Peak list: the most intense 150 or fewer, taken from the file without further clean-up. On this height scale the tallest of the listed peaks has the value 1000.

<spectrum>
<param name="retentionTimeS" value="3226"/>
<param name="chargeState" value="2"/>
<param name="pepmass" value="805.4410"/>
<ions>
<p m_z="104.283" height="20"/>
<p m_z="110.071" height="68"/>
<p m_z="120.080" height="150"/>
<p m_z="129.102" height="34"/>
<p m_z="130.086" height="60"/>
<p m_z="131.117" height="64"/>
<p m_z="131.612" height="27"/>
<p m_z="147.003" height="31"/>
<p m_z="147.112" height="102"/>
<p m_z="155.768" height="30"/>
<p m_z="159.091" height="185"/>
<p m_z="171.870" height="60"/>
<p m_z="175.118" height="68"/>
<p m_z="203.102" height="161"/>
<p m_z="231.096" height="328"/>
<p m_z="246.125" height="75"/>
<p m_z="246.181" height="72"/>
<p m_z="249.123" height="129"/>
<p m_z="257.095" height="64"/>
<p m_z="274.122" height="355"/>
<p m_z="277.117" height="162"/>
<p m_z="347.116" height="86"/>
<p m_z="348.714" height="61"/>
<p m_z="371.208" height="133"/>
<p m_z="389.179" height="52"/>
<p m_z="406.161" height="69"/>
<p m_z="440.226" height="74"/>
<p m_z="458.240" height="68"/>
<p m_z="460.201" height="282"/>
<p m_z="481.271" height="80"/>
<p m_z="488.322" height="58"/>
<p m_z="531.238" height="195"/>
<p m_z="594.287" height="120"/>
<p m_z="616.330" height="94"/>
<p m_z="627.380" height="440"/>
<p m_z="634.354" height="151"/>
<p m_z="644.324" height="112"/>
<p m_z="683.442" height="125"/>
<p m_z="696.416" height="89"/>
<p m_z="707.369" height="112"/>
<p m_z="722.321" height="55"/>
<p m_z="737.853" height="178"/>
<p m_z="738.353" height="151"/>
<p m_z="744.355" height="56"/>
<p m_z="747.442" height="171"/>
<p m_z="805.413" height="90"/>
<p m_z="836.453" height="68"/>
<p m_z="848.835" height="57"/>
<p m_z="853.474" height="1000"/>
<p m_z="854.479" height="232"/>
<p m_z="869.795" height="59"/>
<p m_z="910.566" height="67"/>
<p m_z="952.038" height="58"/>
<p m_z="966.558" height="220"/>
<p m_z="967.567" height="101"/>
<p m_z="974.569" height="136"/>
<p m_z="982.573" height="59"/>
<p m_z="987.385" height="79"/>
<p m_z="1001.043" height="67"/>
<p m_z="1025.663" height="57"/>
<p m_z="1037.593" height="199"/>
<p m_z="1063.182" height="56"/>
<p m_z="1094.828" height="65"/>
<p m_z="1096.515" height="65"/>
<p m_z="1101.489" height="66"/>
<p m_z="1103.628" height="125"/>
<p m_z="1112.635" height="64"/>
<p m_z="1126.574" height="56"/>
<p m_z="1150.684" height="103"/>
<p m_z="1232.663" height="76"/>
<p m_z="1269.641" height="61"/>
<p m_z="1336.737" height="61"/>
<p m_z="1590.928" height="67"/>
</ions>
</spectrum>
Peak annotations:
147.112,y1 +K
627.380,y6
853.474,y8 +PE
966.558,y9 +I
1037.593,y10 +A
1150.684,y11 +L
274.122,b2 +IC(cam)
460.201,b3 +W
644.324,b5 +LA
129.102,y1-H2O
130.086,y1-NH3
836.453,b7-H2O
246.125,a2
616.330,a5
347.116,int C(cam)W
371.208,int WLA
531.238,int C(cam)WLA
594.287,int PEPNGV
159.091,immonium W
854.479,y8 M+1
967.567,y9 M+1
Peptide: IC(cam)WLAIPEPNGVIK
Confidence: 0.98
Chemical formula: C75H120N18O19S
Monoisotopic mass: 1608.8698 Da
Error: -1.5 ppm
Bond coverage: 7 of 13

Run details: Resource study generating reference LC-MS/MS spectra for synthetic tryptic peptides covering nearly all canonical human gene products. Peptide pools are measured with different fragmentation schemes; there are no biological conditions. Sample details: run type: standard. Ion dissociation was performed by HCD. Origin: chemical peptide synthesis.